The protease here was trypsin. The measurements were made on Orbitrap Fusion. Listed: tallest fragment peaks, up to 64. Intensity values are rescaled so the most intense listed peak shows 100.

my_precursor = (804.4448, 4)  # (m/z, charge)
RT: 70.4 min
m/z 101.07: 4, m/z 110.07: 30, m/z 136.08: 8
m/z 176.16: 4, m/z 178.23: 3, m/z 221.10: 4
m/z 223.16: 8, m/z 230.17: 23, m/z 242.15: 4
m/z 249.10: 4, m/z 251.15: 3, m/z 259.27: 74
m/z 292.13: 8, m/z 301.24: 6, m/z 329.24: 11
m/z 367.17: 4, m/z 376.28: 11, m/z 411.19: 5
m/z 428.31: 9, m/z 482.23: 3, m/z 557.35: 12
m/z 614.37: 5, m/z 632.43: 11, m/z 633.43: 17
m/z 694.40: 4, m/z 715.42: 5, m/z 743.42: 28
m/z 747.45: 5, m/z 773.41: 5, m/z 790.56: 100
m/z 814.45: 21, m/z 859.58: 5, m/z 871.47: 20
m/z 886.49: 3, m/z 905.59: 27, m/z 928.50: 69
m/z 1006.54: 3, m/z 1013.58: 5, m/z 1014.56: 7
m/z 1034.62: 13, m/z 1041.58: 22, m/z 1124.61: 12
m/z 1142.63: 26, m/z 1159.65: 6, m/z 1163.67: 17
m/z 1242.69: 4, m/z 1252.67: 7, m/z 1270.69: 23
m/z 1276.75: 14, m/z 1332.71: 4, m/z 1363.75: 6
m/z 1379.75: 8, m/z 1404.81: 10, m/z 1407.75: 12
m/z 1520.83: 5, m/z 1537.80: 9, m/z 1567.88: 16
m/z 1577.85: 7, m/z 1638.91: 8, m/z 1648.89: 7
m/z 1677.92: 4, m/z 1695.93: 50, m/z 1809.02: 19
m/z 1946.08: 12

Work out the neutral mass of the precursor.
By the relation M = (m/z − 1.00728) × 4, M is 3213.750 Da.

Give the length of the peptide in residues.
The peptide has 24 residues.

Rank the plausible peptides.
(tmt)-VVEGEAGGITQHIGAYQIEENGK(tmt)K(tmt)
Conf.: secure, 99%

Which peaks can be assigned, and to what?
376.28 is y1 | 790.56 is y3 | 329.24 is b1 | 428.31 is b2 | 557.35 is b3 | 614.37 is b4 | 743.42 is b5 | 814.45 is b6 | 871.47 is b7 | 928.50 is b8 | 1041.58 is b9 | 1142.63 is b10 | 1270.69 is b11 | 1407.75 is b12 | 1520.83 is b13 | 1577.85 is b14 | 1648.89 is b15 | 1677.92 is y11-NH3 | 1124.61 is b10-H2O | 1252.67 is b11-H2O | 301.24 is a1 | 715.42 is a5 | 1013.58 is a9 | 1242.69 is a11 | 1379.75 is a12 | 223.16 is int(HI-CO) | 242.15 is int(QI) | 251.15 is int(HI) | 292.13 is int(YQ) | 367.17 is int(TQH) | 101.07 is immonium Q | 110.07 is immonium H | 136.08 is immonium Y | 230.17 is intact tag